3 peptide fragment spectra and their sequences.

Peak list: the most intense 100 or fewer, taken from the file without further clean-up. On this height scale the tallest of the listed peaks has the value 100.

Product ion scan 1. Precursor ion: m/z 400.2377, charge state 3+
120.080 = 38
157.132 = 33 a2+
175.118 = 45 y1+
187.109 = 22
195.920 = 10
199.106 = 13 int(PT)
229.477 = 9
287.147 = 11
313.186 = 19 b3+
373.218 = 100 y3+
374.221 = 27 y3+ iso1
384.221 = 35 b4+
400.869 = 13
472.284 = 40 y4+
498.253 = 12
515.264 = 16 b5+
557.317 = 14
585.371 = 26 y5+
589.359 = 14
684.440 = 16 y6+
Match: AIQAMVIVPTR - 0.99
Mods: none | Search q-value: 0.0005 | Taxon: Caenorhabditis elegans | Observed mass: 1197.691 Da | Residues whose order the peaks leave open: A1-Q3, P9-T10

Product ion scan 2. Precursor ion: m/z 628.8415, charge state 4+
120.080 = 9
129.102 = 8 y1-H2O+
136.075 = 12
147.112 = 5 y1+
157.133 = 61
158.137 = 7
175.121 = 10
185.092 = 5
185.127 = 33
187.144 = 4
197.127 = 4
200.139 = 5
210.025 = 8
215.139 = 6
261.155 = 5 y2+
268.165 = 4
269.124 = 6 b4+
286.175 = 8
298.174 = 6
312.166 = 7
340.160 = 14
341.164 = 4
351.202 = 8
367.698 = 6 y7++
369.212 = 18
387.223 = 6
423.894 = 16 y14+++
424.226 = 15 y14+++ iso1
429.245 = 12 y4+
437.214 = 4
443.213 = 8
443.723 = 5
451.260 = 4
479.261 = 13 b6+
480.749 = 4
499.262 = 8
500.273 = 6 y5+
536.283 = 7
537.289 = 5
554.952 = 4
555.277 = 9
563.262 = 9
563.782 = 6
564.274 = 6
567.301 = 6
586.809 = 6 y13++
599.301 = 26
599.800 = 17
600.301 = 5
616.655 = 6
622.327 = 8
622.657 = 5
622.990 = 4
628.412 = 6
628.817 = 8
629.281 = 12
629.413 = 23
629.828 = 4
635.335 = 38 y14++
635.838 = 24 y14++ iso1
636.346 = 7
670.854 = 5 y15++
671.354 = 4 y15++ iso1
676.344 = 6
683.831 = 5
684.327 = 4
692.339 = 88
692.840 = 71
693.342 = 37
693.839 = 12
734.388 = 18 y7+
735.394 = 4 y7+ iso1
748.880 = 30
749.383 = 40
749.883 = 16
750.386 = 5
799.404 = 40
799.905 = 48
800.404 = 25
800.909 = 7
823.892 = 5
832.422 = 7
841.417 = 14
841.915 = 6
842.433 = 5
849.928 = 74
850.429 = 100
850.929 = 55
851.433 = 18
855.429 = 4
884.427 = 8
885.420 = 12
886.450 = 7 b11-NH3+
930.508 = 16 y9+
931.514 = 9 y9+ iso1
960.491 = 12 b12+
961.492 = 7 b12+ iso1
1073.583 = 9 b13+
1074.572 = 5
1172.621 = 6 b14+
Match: GGGPPLPGAAQGIVAPGGGAPVPHAPANK - 0.90
Mods: none | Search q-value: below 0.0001 | Taxon: Caenorhabditis elegans | Observed mass: 2511.337 Da | Residues whose order the peaks leave open: G1-P4, P5-L6, P7-G12, G17-A20, P21-V22, P23-H24, P26-A27

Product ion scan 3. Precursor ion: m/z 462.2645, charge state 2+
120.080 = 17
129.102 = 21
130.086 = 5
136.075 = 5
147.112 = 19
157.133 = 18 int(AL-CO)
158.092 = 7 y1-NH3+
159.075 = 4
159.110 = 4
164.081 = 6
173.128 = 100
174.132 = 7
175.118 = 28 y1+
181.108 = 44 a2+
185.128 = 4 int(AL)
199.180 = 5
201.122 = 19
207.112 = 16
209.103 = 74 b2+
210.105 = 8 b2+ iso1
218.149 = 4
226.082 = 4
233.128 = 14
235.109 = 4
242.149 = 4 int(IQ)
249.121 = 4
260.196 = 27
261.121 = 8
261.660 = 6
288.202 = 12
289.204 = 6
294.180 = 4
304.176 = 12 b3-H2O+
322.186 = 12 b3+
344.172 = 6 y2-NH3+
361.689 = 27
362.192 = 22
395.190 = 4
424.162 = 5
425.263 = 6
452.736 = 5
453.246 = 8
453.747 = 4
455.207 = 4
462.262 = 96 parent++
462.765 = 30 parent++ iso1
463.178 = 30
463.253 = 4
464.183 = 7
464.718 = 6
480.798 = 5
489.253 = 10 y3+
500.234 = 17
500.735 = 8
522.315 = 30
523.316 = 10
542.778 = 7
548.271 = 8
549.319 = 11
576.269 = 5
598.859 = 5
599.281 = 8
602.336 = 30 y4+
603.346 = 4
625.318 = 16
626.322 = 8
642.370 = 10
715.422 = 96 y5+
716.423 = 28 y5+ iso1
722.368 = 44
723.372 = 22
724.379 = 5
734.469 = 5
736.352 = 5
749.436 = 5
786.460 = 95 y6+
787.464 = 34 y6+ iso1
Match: HALIQWR - 0.98
Mods: none | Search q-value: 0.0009 | Taxon: Caenorhabditis elegans | Observed mass: 922.514 Da | Residues whose order the peaks leave open: Q5-W6

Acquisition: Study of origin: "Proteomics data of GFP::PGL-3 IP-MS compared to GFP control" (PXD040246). Sampled organism(s): Caenorhabditis elegans. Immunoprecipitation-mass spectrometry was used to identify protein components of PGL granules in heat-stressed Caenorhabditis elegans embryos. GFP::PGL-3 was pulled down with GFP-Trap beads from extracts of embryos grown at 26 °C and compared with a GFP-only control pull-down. Conditions of this sample: material: embryos; treatment: heat stress (26 °C); extract: GFP-Trap immunoprecipitation. The peptides come from proteins digested with trypsin. MS instrument: Orbitrap Exploris 480 | fragmentation: HCD.